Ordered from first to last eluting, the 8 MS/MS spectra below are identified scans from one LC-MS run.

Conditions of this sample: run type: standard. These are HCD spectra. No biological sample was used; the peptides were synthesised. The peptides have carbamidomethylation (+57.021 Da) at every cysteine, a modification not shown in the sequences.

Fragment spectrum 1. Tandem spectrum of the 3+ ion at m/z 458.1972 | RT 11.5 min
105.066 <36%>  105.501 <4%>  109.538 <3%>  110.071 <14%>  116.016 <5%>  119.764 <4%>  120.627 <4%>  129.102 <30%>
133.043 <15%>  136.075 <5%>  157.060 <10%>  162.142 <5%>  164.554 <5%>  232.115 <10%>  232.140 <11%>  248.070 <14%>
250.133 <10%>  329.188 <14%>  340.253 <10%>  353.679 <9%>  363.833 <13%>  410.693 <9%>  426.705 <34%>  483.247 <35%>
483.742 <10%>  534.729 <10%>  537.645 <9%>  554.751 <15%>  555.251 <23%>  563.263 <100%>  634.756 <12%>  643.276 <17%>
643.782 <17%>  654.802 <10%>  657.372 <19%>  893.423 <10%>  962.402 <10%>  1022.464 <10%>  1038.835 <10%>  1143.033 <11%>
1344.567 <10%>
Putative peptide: SCCLSHHRCR - 90%
Error: -0.7 ppm
Neutral mass: 1371.570 Da
Stretches of unproven order: S5-R10
Identified fragments: 110.071 = imm H; 133.043 = imm C(cam); 248.070 = b2; 426.705 = y6++; 483.247 = y7++; 554.751 = y8-NH3++; 563.263 = y8++; 643.276 = y9++; 643.782 = y9++ isotope

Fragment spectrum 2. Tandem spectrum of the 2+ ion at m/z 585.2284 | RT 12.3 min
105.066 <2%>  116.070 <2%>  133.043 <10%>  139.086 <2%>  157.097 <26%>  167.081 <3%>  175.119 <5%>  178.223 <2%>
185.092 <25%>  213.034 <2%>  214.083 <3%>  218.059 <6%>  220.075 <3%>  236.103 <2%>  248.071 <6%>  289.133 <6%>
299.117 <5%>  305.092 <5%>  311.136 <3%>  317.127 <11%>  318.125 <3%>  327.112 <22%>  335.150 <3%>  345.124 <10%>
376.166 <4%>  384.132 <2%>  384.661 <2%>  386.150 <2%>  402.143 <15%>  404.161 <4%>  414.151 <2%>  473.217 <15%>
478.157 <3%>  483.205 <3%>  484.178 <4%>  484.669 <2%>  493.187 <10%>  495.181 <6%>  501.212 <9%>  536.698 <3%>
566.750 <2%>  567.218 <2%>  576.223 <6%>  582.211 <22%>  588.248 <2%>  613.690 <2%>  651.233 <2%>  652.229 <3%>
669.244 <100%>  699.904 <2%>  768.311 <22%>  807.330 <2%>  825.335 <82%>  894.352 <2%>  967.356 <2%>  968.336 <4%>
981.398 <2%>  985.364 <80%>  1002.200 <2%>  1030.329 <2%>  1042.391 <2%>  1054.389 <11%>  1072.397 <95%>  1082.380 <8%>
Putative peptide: PSCGVSSCCR - 99%
Error: -0.1 ppm
Neutral mass: 1168.442 Da
Stretches of unproven order: none
Identified fragments: 133.043 = imm C(cam); 157.097 = a2; 167.081 = b2-H2O; 175.119 = y1; 185.092 = b2; 218.059 = int CG; 220.075 = int SC-CO; 248.071 = int SC; 305.092 = int SCG; 317.127 = a3; 318.125 = y2-NH3; 327.112 = b3-H2O; 335.150 = y2; 345.124 = b3; 384.132 = b4-H2O; 384.661 = y6++; 402.143 = b4; 404.161 = y7-H2O++; 473.217 = a5; 478.157 = y3-NH3; 483.205 = b5-H2O; 484.178 = y8-H2O++; 484.669 = y8-NH3++; 493.187 = y8++; 495.181 = y3; 501.212 = b5; 536.698 = y9++; 576.223 = prec-H2O++; 582.211 = y4; 588.248 = b6; 651.233 = y5-H2O; 669.244 = y5; 768.311 = y6; 807.330 = y7-H2O; 825.335 = y7; 967.356 = y8-H2O; 968.336 = y8-NH3; 985.364 = y8; 1054.389 = y9-H2O; 1072.397 = y9

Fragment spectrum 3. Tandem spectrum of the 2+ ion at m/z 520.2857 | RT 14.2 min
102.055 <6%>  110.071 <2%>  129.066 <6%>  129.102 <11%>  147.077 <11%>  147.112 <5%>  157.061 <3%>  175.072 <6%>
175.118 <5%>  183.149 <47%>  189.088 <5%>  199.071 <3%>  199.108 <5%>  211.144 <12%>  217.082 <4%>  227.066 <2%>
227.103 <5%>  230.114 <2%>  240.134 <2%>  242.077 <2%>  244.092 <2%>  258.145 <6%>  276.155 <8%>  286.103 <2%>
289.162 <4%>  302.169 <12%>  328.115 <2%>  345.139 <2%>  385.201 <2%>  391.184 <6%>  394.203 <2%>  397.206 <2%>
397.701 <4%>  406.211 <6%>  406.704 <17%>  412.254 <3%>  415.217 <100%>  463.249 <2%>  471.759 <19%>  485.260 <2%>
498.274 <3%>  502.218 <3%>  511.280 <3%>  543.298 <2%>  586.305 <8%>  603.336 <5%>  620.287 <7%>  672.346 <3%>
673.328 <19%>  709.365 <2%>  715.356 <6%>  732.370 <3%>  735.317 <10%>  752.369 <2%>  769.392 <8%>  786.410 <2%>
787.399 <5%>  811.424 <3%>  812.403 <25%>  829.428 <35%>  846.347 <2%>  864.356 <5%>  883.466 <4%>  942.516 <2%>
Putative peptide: PLPETGRGGR - 99%
Error: -0.2 ppm
Neutral mass: 1038.557 Da
Stretches of unproven order: T5-R7
Identified fragments: 102.055 = imm E; 175.118 = y1; 183.149 = a2; 199.108 = int PE-CO; 211.144 = b2; 227.103 = int PE; 289.162 = y3; 302.169 = y6++; 406.211 = y8-H2O++; 406.704 = y8-NH3++; 415.217 = y8++; 463.249 = y9-NH3++; 471.759 = y9++; 485.260 = y5-NH3; 511.280 = prec-H2O++; 586.305 = y6-NH3; 603.336 = y6; 715.356 = y7-NH3; 732.370 = y7; 811.424 = y8-H2O; 812.403 = y8-NH3; 829.428 = y8; 942.516 = y9

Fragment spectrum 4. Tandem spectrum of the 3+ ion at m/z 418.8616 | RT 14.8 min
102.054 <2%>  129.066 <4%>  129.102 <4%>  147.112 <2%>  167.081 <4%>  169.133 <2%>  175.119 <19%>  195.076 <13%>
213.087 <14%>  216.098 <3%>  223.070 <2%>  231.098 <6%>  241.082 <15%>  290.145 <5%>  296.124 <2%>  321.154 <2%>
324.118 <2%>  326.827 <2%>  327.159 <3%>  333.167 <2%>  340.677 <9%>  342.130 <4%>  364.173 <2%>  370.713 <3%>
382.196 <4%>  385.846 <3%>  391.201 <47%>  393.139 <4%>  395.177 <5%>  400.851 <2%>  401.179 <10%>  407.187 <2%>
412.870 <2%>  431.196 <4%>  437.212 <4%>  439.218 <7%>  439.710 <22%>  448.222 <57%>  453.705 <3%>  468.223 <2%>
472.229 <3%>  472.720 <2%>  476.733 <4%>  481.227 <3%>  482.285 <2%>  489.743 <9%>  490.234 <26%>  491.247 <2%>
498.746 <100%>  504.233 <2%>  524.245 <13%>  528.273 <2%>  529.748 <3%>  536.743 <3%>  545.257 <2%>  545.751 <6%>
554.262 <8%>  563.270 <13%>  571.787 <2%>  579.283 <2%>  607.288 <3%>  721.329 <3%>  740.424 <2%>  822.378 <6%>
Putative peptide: EETNTRSFDR - 99%
Error: -0.5 ppm
Neutral mass: 1253.563 Da
Stretches of unproven order: none
Identified fragments: 102.054 = a1; 175.119 = y1; 216.098 = int TN; 231.098 = a2; 241.082 = b2-H2O; 290.145 = y2; 340.677 = y5++; 342.130 = b3-H2O; 382.196 = y6-H2O++; 391.201 = y6++; 437.212 = y3; 439.218 = y7-H2O++; 439.710 = y7-NH3++; 448.222 = y7++; 489.743 = y8-H2O++; 490.234 = y8-NH3++; 498.746 = y8++; 524.245 = y4; 554.262 = y9-H2O++; 563.270 = y9++

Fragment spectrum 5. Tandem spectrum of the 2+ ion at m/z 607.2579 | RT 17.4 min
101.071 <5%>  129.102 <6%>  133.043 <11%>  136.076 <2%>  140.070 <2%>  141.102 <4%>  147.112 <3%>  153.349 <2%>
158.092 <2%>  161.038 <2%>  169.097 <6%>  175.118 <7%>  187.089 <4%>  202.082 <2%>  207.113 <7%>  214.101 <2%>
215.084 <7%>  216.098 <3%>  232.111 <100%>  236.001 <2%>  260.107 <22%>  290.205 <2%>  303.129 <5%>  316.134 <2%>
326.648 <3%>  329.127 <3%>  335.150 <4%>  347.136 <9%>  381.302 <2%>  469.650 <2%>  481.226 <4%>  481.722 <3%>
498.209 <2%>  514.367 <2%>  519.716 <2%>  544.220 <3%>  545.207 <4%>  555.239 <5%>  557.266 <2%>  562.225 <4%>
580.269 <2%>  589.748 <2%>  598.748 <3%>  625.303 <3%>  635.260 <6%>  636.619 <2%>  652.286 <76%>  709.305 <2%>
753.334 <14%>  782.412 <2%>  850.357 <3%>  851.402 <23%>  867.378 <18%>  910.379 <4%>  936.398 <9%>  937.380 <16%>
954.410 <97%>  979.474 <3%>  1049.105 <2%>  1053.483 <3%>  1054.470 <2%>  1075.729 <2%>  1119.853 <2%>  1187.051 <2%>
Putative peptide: CVSNTPGYCR - 99%
Error: -0.3 ppm
Neutral mass: 1212.501 Da
Stretches of unproven order: none
Identified fragments: 133.043 = a1; 136.076 = imm Y; 158.092 = y1-NH3; 175.118 = y1; 202.082 = int SN; 216.098 = int NT; 232.111 = a2; 260.107 = b2; 303.129 = int SNT; 326.648 = y5++; 329.127 = b3-H2O; 335.150 = y2; 347.136 = b3; 498.209 = y3; 544.220 = b5-H2O; 545.207 = b5-NH3; 555.239 = y4; 562.225 = b5; 598.748 = prec-NH3++; 635.260 = y5-NH3; 652.286 = y5; 753.334 = y6; 850.357 = y7-NH3; 867.378 = y7; 936.398 = y8-H2O; 937.380 = y8-NH3; 954.410 = y8; 1053.483 = y9

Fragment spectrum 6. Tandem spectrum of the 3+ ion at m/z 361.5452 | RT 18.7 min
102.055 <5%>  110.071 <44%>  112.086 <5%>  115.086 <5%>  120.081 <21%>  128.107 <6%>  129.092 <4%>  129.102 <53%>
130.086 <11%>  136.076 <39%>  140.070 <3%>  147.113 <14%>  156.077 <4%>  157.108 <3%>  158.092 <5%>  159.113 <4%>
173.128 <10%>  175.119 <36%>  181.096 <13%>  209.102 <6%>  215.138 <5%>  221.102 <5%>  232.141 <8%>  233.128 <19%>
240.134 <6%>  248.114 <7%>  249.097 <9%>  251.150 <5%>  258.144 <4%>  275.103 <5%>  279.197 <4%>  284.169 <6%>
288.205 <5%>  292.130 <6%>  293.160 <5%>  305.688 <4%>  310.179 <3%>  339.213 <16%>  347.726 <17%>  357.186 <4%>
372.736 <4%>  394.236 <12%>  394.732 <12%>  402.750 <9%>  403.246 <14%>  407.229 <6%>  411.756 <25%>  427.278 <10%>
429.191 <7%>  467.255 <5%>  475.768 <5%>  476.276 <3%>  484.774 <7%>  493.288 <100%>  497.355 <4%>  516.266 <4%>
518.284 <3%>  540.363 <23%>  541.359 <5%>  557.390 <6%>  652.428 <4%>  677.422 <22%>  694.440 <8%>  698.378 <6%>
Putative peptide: PYQHLRIR - 99%
Error: -0.7 ppm
Neutral mass: 1081.614 Da
Stretches of unproven order: L5-R6
Identified fragments: 110.071 = imm H; 112.086 = imm R-NH3; 136.076 = imm Y; 157.108 = y1-H2O; 158.092 = y1-NH3; 175.119 = y1; 233.128 = a2; 251.150 = int HL; 279.197 = y4++; 288.205 = y2; 292.130 = int YQ; 339.213 = y5-NH3++; 347.726 = y5++; 403.246 = y6-NH3++; 411.756 = y6++; 427.278 = y3-NH3; 484.774 = y7-NH3++; 493.288 = y7++; 540.363 = y4-NH3; 557.390 = y4; 677.422 = y5-NH3; 694.440 = y5

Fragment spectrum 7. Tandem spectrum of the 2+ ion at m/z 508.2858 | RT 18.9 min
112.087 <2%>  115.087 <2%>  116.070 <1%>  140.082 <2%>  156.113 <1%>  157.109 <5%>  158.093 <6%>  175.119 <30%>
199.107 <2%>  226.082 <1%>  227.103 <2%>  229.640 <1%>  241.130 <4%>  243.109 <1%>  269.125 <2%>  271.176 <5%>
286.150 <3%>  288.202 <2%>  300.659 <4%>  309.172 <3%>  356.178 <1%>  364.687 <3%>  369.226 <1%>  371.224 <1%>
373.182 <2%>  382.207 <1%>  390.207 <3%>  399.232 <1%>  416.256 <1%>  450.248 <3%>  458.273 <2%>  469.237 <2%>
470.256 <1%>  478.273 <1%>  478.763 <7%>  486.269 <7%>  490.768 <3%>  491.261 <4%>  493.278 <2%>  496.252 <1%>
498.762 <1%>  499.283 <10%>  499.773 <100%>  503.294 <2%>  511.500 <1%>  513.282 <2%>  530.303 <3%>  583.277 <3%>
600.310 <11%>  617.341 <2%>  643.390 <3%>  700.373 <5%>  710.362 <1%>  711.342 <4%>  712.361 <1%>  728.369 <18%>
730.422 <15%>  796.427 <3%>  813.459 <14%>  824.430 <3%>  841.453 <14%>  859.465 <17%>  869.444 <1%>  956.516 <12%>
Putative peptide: RESLNQLR - 99%
Error: +0.0 ppm
Neutral mass: 1014.557 Da
Stretches of unproven order: none
Identified fragments: 112.087 = imm R-NH3; 157.109 = y1-H2O; 158.093 = y1-NH3; 175.119 = y1; 243.109 = int NQ; 269.125 = b2-NH3; 271.176 = y2-NH3; 286.150 = b2; 288.202 = y2; 300.659 = b5++; 356.178 = b6-NH3++; 364.687 = b6++; 373.182 = b3; 399.232 = y3-NH3; 416.256 = y3; 458.273 = a4; 469.237 = b4-NH3; 486.269 = b4; 499.283 = prec-H2O++; 499.773 = prec-NH3++; 513.282 = y4-NH3; 530.303 = y4; 583.277 = b5-NH3; 600.310 = b5; 643.390 = y5; 700.373 = a6; 710.362 = b6-H2O; 711.342 = b6-NH3; 728.369 = b6; 730.422 = y6; 813.459 = a7; 824.430 = b7-NH3; 841.453 = b7; 859.465 = y7

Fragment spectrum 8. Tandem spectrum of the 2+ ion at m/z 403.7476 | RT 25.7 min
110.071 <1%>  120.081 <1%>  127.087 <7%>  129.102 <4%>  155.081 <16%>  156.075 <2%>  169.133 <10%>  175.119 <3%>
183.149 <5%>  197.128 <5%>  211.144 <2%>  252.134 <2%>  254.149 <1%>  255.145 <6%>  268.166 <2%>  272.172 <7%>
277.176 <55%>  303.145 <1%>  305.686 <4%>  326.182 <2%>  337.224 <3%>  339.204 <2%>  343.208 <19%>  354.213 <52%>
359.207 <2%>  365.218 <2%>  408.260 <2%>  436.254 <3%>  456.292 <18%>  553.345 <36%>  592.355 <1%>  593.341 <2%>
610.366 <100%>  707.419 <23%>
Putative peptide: VPGPLAPR - 99%
Error: -0.5 ppm
Neutral mass: 805.481 Da
Stretches of unproven order: none
Identified fragments: 127.087 = int PG-CO; 155.081 = int PG; 169.133 = a2; 175.119 = y1; 183.149 = int PL-CO; 197.128 = b2; 211.144 = int PL; 252.134 = int PGP; 254.149 = b3; 255.145 = y2-NH3; 268.166 = int GPL; 272.172 = y2; 277.176 = y5++; 305.686 = y6++; 326.182 = y3-NH3; 339.204 = int GPLA; 343.208 = y3; 354.213 = y7++; 365.218 = int PGPL; 436.254 = int PGPLA; 456.292 = y4; 553.345 = y5; 593.341 = y6-NH3; 610.366 = y6; 707.419 = y7